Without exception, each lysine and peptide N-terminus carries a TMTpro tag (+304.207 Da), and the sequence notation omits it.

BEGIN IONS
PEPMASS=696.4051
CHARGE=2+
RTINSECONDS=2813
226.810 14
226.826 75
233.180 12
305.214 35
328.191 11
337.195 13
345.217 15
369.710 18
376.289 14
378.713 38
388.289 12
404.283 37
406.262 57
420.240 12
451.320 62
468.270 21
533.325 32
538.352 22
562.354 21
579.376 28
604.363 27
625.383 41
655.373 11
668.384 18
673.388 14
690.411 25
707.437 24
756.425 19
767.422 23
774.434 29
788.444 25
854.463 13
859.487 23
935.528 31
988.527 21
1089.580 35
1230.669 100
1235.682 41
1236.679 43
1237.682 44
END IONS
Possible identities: {"VEAYSSK": "confident, 99%"}
Formula: C50[13C]14H104N10[15N]4O19 | Calculated monoisotopic mass: 1390.7953 Da | Precursor error: +0.2 ppm | Bonds covered: 6 of 6 | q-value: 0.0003 | Species: Bdellovibrio bacteriovorus | Observed mass: 1390.796 Da | Order not shown by the fragments: none
Peak annotations:
- y1, 451.320
- y2, 538.352
- y3, 625.383
- y4, 788.444
- y5, 859.487
- y6, 988.527
- b1, 404.283
- b2, 533.325
- b3, 604.363
- b4, 767.422
- b5, 854.463
- a1, 376.289
- intact tag, 305.214

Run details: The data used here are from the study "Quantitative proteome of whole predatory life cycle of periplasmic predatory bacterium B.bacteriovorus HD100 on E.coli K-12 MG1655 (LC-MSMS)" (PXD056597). Derived from Bdellovibrio bacteriovorus HD100. Experimental condition: strain: HD100 and K-12 MG1655; material: cell pellet; genotype: wild type; medium: Ca/HEPES buffer. Protein digestion was performed with trypsin. Which instrument? Orbitrap Fusion Lumos.